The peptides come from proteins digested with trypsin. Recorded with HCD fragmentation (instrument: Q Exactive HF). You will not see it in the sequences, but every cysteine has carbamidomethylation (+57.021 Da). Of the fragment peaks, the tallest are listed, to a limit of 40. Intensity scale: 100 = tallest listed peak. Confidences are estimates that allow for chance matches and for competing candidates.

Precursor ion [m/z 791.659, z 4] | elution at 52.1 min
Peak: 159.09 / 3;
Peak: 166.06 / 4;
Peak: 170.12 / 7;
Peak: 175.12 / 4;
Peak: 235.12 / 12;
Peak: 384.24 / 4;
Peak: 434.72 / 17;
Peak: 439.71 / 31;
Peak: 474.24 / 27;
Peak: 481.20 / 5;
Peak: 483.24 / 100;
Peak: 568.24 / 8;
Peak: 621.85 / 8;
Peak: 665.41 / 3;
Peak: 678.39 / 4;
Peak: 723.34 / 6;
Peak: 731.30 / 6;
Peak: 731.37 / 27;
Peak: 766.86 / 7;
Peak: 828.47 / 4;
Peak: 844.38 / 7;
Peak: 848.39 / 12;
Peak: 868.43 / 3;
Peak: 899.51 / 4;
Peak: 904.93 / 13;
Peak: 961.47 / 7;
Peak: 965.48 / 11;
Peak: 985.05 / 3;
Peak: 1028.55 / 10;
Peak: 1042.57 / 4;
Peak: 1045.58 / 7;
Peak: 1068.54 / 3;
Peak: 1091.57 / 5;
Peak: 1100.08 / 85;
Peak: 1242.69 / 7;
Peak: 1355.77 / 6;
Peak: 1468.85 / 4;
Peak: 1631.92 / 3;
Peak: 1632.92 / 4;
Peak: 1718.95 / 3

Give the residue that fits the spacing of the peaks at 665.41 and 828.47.
A residue mass of 163.06, that of tyrosine (Y), matches the observed gap of 163.06.

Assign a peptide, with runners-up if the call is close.
LNRPLAYAEK[+86.0368]ILYSHLDDPHGQEIER
Probability: 90%
Runners-up: nothing close

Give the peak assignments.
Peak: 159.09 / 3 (n/a);
Peak: 166.06 / 4 (n/a);
Peak: 170.12 / 7 (n/a);
Peak: 175.12 / 4 (y1);
Peak: 235.12 / 12 (PH internal);
Peak: 384.24 / 4 (b3);
Peak: 434.72 / 17 (y7++);
Peak: 439.71 / 31 (n/a);
Peak: 474.24 / 27 (y8-H2O++);
Peak: 481.20 / 5 (HLDD internal);
Peak: 483.24 / 100 (y8++);
Peak: 568.24 / 8 (n/a);
Peak: 621.85 / 8 (b10++);
Peak: 665.41 / 3 (b6);
Peak: 678.39 / 4 (b11++);
Peak: 723.34 / 6 (y12++);
Peak: 731.30 / 6 (n/a);
Peak: 731.37 / 27 (y6);
Peak: 766.86 / 7 (y13++);
Peak: 828.47 / 4 (b7);
Peak: 844.38 / 7 (n/a);
Peak: 848.39 / 12 (y14++);
Peak: 868.43 / 3 (y7);
Peak: 899.51 / 4 (b8);
Peak: 904.93 / 13 (y15++);
Peak: 961.47 / 7 (y16++);
Peak: 965.48 / 11 (y8);
Peak: 985.05 / 3 (b16++);
Peak: 1028.55 / 10 (b9);
Peak: 1042.57 / 4 (b17++);
Peak: 1045.58 / 7 (n/a);
Peak: 1068.54 / 3 (y17++);
Peak: 1091.57 / 5 (b18-NH3++);
Peak: 1100.08 / 85 (b18++);
Peak: 1242.69 / 7 (b10);
Peak: 1355.77 / 6 (b11);
Peak: 1468.85 / 4 (b12);
Peak: 1631.92 / 3 (b13);
Peak: 1632.92 / 4 (b13 13C);
Peak: 1718.95 / 3 (b14)

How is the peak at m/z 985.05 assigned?
The ion b16++ accounts for m/z 985.05: the first 16 residues (LNRPLAYAEKILYSHL), charge 2+.

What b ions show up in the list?
b3, b6, b7, b8, b9, b10, b11, b12, b13, b14, b16, b17 and b18.

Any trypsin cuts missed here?
No site was missed.

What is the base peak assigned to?
m/z 483.24 corresponds to y8++, i.e. the last 8 residues (PHGQEIER), charge 2+.